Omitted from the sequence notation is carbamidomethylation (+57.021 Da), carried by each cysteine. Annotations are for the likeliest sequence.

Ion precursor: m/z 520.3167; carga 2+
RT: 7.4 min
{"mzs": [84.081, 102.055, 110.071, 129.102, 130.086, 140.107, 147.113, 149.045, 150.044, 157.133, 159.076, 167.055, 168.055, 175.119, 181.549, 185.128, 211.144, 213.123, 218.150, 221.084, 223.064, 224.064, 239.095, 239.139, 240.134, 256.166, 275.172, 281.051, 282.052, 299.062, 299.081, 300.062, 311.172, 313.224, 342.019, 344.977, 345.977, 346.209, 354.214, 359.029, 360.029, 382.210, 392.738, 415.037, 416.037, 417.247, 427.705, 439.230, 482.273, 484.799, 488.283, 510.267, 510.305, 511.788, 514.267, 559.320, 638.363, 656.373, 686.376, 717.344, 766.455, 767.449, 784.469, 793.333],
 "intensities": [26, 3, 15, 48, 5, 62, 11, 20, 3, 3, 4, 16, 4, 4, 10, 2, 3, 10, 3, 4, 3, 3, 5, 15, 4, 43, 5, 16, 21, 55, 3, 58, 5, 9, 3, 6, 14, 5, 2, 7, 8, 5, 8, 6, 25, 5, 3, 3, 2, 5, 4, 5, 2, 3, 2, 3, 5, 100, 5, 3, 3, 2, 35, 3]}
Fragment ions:
- 147.113: y1
- 218.150: y2
- 275.172: y3
- 346.209: y4
- 417.247: y5
- 488.283: y6
- 559.320: y7
- 656.373: y8
- 784.469: y9
- 392.738: y9(2+)
- 484.799: y10(2+)
- 256.166: b2
- 129.102: y1-H2O
- 130.086: y1-NH3
- 767.449: y9-NH3
- 239.139: b2-NH3
- 240.134: internal PAA
- 311.172: internal PAAA
- 382.210: internal PAAAA
- 439.230: internal PAAAAG
- 84.081: imm(K-NH3)
Putative peptide: AK(prop)KPAAAAGAK, 90%
PTMs: propionylation on K2 | Chemical formula: C46H82N14O13 | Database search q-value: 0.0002 | Protein: Histone H1.4 (H1-4, P10412) | Location: 158-168 | Order taken from the database: none

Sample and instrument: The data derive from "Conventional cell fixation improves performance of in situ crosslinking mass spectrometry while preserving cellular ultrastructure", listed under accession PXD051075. The study covers Escherichia coli and Homo sapiens. Sample conditions: strain: A549; material: cells; treatment: 4% formaldehyde fixation; dose: 1 mM labeling reagent; time: 30 min labeling; medium: Ham's F-12K with 10% FBS. Peptides were produced with trypsin as the protease. MS2 spectra: HCD, acquired on Orbitrap Eclipse.